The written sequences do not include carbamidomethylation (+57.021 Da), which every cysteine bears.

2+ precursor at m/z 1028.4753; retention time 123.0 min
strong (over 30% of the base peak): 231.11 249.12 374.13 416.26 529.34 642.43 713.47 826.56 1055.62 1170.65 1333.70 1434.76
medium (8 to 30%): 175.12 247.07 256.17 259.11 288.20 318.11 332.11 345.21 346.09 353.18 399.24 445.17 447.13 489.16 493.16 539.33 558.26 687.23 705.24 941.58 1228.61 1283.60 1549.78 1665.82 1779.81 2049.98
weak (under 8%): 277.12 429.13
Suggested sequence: EFDDDTYDNDIALLQLR
Match probability: 99%
Not ruled out: -
Chemical formula: C89H134N22O34
Monoisotopic mass: 2054.9433 Da
Cleavages seen: 14 of 16
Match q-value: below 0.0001
Protein match: Tissue-type plasminogen activator (Plat, P19637)
Location: 395-411
Taxon: Rattus norvegicus
Assigned peaks:
175.12  y1
288.20  y2
416.26  y3
529.34  y4
642.43  y5
713.47  y6
826.56  y7
941.58  y8
1055.62  y9
1170.65  y10
1333.70  y11
1434.76  y12
1549.78  y13
277.12  b2
399.24  y3-NH3
259.11  b2-H2O
374.13  b3-H2O
489.16  b4-H2O
705.24  b6-H2O
249.12  a2
332.11  int DDT
346.09  int DDD
447.13  int DDDT
493.16  int FDDD

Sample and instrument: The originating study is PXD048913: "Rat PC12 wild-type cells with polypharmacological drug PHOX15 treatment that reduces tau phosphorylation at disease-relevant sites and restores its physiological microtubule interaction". Sample source (organism): Rattus norvegicus. Protease: trypsin. The measurements were made on Q Exactive.